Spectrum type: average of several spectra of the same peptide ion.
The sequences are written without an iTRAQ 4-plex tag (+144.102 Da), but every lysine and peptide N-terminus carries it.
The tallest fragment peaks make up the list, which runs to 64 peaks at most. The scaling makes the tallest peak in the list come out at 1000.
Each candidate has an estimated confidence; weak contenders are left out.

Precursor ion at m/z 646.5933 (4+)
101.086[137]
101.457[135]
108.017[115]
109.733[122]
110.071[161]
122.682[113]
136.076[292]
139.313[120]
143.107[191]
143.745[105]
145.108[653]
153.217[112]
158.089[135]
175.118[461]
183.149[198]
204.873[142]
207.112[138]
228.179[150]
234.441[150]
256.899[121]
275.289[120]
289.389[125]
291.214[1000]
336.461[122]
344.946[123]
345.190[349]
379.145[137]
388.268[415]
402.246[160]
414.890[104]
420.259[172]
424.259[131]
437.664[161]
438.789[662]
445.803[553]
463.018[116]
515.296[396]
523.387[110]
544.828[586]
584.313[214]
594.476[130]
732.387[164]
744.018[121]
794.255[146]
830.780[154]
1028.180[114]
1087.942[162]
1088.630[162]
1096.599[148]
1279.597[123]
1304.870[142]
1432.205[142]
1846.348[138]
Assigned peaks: 291.214 -> y1 +K, 420.259 -> y2 +E, 438.789 -> y5²⁺ +ALK, 1088.630 -> y7 +PD, 544.828 -> y7²⁺, 345.190 -> b2 +AE, 515.296 -> b4 +VA, 402.246 -> y2-H2O, 584.313 -> b5-H2O, 145.108 -> cleaved tag
Leading candidate: AEVASSGASSFDELPDALKEK
Estimated confidence: highly likely, 90%
Modifications: only the fixed ones; Share of listed intensity explained: 38%; Bond coverage: 6 of 20; Species: Arabidopsis thaliana; Order taken from the database: A1-E2, V3-A4, S5-L14, P15-D16, A17-K19

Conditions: Source species: Arabidopsis thaliana. These are HCD spectra.